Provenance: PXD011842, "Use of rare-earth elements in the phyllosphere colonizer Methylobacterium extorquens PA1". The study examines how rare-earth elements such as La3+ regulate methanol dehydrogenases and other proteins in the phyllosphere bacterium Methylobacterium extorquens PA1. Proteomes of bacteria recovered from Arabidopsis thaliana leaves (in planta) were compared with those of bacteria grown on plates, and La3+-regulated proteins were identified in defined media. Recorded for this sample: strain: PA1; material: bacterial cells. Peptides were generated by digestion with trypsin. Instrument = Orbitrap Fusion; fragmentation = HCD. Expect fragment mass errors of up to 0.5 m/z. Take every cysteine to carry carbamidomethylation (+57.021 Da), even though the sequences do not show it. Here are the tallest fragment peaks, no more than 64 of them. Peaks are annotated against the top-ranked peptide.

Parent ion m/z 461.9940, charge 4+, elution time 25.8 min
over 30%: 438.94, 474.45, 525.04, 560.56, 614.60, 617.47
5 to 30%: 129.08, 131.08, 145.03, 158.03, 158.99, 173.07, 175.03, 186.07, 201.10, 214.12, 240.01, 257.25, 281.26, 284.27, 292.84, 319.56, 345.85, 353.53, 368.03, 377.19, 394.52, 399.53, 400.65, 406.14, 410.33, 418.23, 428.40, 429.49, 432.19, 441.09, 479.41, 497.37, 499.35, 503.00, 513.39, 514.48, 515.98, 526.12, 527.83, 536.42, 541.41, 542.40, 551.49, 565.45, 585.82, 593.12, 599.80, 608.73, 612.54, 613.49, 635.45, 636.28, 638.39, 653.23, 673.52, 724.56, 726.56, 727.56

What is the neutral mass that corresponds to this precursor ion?
From (m/z − 1.00728) × 4 we get 1843.947 Da.

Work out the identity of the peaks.
- 474.45: y8 2+
- 525.04: y9 2+
- 438.94: y7 2+
- 617.47: y11 2+
- 560.56: y10 2+
- 612.54: b6
- 541.41: b5
- 428.40: b4
- 551.49: y10-H2O 2+
- 345.85: y5 2+
- 726.56: b7
- 410.33: b4-H2O or y6 2+
- 441.09: b9-H2O 2+
- 399.53: b8 2+
- 542.40: b5 M+1

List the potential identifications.
GRLTIANATAGEEERTR (0.99)

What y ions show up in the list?
y5, y7, y8, y9, y10 and y11.

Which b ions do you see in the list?
b4, b5, b6, b7 and b8.